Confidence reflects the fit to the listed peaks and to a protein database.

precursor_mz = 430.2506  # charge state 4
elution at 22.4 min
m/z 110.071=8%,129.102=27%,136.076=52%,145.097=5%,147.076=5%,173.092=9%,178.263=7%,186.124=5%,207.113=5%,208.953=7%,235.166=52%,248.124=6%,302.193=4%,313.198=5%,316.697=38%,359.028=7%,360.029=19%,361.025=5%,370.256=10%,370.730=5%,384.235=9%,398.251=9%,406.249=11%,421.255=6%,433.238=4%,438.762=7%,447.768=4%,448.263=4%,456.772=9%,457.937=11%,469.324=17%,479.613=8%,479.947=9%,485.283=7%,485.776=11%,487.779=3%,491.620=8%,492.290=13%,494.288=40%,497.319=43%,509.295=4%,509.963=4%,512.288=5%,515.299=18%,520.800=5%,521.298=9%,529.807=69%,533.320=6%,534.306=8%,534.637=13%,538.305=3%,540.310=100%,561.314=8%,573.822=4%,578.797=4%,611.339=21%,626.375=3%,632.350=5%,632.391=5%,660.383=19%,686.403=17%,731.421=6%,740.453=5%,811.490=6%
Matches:
- VGRALYAQARAKGKTAG [high]
Modifications: none; Elemental formula: C74H128N26O21; Calculated monoisotopic mass: 1716.9747 Da; Precursor mass error: -0.8 ppm; Matched intensity: 58%; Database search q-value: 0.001; Organism: Homo sapiens; Measured neutral mass: 1716.973 Da; Stretches of unproven order: Q8-K12, A16-G17
Assigned peaks:
m/z 540.310: y16 3+
m/z 529.807: y11 2+
m/z 136.076: Imm-Y
m/z 497.319: b5
m/z 494.288: y10 2+
m/z 129.102: a2
m/z 611.339: y12 2+
m/z 660.383: b6
m/z 469.324: a5
m/z 485.776: y10-NH3 2+
m/z 173.092: int(TA)
m/z 521.298: y15 3+
m/z 384.235: b4
m/z 398.251: int(GRAL)
m/z 485.283: y10-H2O 2+
m/z 421.255: y9-H2O 2+
m/z 731.421: b7
m/z 248.124: y3
m/z 520.800: y11-H2O 2+
m/z 147.076: y2
m/z 313.198: b3
m/z 186.124: int(KG)
m/z 145.097: int(TA-CO)
m/z 632.391: a6
m/z 433.238: y5
m/z 448.263: b13 3+

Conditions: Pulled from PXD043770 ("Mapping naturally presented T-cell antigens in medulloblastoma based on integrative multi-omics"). Sample origin: Homo sapiens. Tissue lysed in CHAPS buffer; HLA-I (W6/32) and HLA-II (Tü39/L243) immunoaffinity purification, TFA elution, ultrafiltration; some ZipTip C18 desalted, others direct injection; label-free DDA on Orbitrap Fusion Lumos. Sample conditions: material: brain tumor tissue; clinical group: medulloblastoma; extract: HLA class II immunoprecipitation (Tü39 and L243). The peptides were not produced by a protease digestion step. Spectra from Orbitrap Fusion Lumos, fragmentation method HCD.